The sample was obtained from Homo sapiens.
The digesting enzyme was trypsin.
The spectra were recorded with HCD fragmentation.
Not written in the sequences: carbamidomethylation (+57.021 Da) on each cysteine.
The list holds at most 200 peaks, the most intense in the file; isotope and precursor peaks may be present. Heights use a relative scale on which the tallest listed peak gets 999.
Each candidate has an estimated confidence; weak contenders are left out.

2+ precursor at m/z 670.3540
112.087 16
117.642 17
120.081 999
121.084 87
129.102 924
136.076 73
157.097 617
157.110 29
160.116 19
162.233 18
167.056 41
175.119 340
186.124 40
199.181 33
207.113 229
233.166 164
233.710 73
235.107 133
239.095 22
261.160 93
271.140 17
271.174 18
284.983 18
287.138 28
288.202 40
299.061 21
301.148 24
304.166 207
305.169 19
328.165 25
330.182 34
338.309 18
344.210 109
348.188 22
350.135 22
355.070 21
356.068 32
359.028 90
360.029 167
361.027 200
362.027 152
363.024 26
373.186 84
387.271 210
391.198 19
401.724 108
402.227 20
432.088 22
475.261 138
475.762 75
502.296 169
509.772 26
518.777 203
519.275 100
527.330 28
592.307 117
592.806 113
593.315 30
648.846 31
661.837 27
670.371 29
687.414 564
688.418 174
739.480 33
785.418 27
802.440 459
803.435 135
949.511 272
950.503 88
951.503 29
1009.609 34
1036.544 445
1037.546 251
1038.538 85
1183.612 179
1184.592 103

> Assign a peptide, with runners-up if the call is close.
(+43.01)-IFSFDGKDVLR (confidence 99%)

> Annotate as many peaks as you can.
immonium F at 120.081; a1 at 129.102; b1 at 157.097; y6 at 687.414; y7 at 802.440; y9 at 1036.544; y1 at 175.119; y8 at 949.511; y9 M+1 at 1037.546; internal-FS-CO at 207.113; y3 at 387.271; b2 at 304.166; y9++ at 518.777; y10 at 1183.612; y6 M+1 at 688.418; y4 at 502.296; y8++ at 475.261; internal-FS at 235.107; y10++ at 592.307; y10++ M+1 at 592.806; y6++ at 344.210; y7++ at 401.724; y9++ M+1 at 519.275; immonium F M+1 at 121.084; b3-H2O at 373.186; y8++ M+1 at 475.762; y2 at 288.202; internal-GK at 186.124; y1-H2O at 157.110; y7-NH3 at 785.418; precursor-NH3++ at 661.837; y9-H2O++ at 509.772; internal-DGK at 301.148; internal-SFD at 350.135; y7++ M+1 at 402.227; b2 M+1 at 305.169; b3 at 391.198; y2-NH3 at 271.174; immonium R-NH3 at 112.087

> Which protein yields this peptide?
Collagen alpha-1(XVIII) chain (COL18A1, P39060), residues 1671 to 1681.

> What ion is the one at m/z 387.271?
m/z 387.271 is due to y3, that is, the last 3 residues (VLR), charge 1+.